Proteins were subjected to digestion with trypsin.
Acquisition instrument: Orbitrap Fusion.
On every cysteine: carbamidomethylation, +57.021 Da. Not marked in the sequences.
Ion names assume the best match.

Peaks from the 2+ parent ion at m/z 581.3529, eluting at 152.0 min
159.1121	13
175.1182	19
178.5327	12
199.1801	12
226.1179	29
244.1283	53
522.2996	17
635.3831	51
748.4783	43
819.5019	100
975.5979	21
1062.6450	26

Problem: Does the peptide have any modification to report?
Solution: None.

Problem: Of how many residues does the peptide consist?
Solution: Length: 11 residues.

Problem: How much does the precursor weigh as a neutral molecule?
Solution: 1160.691 Da, i.e. (m/z − 1.00728) × 2.

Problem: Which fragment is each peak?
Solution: y1 (175.1182); y4 (522.2996); y5 (635.3831); y6 (748.4783); y7 (819.5019); y9 (975.5979); y10 (1062.6450); b3 (244.1283); b3-H2O (226.1179); a2 (159.1121)

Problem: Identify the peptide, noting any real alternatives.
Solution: VSGVALLALYR
Posterior probability: 0.99
Other possibilities: none in contention

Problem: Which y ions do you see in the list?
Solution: y1, y4, y5, y6, y7, y9 and y10.